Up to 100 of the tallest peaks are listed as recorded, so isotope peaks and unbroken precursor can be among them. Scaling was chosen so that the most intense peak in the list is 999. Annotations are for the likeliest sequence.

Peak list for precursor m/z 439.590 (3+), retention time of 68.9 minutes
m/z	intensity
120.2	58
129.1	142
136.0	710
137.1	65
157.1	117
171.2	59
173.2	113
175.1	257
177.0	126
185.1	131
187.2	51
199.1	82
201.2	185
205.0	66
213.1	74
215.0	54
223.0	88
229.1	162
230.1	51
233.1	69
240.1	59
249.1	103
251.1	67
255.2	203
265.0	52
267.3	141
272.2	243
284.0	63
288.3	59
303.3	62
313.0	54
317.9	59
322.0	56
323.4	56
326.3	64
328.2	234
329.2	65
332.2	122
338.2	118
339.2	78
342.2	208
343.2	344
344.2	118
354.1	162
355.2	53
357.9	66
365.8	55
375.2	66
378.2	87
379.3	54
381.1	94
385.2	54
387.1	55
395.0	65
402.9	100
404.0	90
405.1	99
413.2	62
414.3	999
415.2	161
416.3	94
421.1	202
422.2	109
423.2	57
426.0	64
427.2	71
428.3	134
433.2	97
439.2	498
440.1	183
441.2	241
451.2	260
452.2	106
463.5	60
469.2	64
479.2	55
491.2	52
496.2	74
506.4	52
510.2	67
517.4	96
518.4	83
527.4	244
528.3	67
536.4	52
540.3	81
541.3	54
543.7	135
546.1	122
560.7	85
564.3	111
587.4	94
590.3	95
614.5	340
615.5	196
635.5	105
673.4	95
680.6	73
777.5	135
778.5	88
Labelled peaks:
414.3: y4
136.0: imm. Y
343.2: y3
614.5: y6
175.1: y1
527.4: y5
272.2: y2
342.2: b3
229.1: b2
415.2: y4 isotope
777.5: y7
157.1: y1-H2O
778.5: y7 isotope
540.3: b5
528.3: y5 isotope
Likeliest peptide: IDLVVYSLAAPR
Conf.: 99%
PTMs: none | Calculated monoisotopic mass: 1315.7500 Da | Backbone bonds with an ion: 9 of 11 | Neutral mass: 1315.748 Da | Order not fixed by the main ion series: I1-D2

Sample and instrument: Proteins were digested with trypsin. MS/MS on Orbitrap Fusion, fragmentation by HCD. Fragment masses are of low resolution, good to about 0.5 m/z.